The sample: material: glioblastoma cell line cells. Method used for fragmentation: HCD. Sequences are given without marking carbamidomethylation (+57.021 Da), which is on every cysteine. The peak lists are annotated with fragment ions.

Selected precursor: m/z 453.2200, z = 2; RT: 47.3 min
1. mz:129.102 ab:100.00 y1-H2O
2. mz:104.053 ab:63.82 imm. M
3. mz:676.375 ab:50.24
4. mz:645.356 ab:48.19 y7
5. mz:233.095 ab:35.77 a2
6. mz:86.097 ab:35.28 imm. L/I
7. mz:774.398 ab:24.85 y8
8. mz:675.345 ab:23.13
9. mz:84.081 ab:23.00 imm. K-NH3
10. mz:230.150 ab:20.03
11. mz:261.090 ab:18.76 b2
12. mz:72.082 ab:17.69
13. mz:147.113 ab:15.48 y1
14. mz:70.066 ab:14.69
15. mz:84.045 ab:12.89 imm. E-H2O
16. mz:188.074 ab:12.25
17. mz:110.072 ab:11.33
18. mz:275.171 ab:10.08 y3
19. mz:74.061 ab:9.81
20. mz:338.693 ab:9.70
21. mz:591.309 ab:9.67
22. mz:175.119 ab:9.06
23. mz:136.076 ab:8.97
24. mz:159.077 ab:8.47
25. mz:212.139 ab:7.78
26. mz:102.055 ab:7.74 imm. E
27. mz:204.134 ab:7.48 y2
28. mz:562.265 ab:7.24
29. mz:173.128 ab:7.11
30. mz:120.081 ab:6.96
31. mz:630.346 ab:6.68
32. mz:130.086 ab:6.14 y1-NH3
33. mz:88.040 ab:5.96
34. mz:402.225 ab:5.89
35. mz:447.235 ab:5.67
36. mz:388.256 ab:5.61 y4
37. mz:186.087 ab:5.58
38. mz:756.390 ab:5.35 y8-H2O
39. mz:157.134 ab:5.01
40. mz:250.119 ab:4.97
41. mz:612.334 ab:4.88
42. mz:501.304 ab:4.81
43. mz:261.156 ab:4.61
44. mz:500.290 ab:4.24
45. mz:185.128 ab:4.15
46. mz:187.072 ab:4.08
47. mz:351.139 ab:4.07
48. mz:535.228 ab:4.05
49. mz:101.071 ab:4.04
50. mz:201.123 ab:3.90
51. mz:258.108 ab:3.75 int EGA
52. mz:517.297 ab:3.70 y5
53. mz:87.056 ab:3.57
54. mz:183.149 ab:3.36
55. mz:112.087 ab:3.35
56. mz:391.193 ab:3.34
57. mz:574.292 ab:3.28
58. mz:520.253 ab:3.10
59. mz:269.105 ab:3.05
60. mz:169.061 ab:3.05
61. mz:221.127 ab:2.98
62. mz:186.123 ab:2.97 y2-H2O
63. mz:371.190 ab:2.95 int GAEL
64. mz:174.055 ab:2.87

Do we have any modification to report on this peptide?
No, there is none to report.

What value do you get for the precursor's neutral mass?
904.425 Da, calculated as (m/z − 1.00728) × 2.

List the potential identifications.
MEGAELAGK (confidence 90%)

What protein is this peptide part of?
Glycerol-3-phosphate acyltransferase 3 (GPAT3, Q53EU6), residues 1 to 9.